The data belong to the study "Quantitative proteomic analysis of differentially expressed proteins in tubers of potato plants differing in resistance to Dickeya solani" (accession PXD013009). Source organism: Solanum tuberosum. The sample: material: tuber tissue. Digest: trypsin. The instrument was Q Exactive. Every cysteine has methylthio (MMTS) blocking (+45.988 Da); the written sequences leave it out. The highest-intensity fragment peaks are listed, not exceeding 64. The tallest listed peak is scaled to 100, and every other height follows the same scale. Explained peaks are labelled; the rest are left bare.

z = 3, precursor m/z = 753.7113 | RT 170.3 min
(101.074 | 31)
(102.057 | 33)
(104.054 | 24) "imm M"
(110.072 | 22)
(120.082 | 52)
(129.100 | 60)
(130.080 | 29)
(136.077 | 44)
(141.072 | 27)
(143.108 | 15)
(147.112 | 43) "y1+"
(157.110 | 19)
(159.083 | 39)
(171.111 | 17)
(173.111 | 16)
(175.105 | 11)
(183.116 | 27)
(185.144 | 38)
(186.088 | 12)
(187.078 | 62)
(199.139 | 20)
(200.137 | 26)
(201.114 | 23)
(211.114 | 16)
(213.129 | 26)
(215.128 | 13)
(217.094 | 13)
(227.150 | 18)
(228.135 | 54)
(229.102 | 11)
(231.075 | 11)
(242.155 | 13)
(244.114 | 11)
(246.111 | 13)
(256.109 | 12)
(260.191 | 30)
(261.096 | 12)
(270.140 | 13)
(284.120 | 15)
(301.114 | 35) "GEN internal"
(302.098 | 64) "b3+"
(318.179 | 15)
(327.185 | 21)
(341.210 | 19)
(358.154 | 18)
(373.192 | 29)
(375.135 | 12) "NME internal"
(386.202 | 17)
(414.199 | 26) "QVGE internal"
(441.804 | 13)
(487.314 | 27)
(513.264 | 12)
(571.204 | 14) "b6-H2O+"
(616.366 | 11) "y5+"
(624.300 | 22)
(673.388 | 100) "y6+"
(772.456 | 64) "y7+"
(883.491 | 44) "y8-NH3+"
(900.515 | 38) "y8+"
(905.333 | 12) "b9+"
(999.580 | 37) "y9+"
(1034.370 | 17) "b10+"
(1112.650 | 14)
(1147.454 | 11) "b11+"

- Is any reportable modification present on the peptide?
  No modification to report.

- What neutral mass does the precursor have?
  A neutral mass of 2258.112 Da follows from (m/z − 1.00728) × 3.

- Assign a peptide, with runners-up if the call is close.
  - ADDASEANMELLVQVGENLLK, very high, 99%